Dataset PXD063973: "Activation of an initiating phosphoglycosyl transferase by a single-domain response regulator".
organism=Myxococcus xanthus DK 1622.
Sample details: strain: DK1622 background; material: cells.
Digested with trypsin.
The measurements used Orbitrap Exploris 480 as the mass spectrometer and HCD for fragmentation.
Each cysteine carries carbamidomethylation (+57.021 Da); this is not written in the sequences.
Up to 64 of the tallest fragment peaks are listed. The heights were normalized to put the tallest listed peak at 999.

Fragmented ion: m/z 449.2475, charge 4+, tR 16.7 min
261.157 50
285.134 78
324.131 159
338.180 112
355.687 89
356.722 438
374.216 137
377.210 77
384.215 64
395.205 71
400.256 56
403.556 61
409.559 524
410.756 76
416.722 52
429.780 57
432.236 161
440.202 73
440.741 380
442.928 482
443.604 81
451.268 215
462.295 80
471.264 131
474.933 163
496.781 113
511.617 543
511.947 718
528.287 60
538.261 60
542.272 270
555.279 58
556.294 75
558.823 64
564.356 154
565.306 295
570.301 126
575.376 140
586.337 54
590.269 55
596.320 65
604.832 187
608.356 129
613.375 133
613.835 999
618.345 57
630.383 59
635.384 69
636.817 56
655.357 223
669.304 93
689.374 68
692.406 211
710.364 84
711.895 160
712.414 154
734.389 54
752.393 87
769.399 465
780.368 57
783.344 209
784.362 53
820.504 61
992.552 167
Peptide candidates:
  GSVQPVPHGDKGALLYR	confident
PTMs: none
Elemental formula: C80H128N24O23
Error: +1.4 ppm
Cleavages seen: 10 of 16
Protein: DAGKc domain-containing protein (MXAN_7193, Q1CWB7)
Organism: Myxococcus xanthus
Explained peaks:
| m/z | ion |
|---|---|
| 613.835 | y11++ |
| 409.559 | y11+++ |
| 565.306 | y10++ |
| 451.268 | y3 |
| 692.406 | y6 |
| 604.832 | y11-H2O++ |
| 992.552 | y9 |
| 474.933 | y13+++ |
| 711.895 | y13++ |
| 564.356 | y4 |
| 496.781 | y9++ |
| 338.180 | y2 |
| 377.210 | y10+++ |
| 410.756 | y7++ |
| 635.384 | y5 |
| 820.504 | y7 |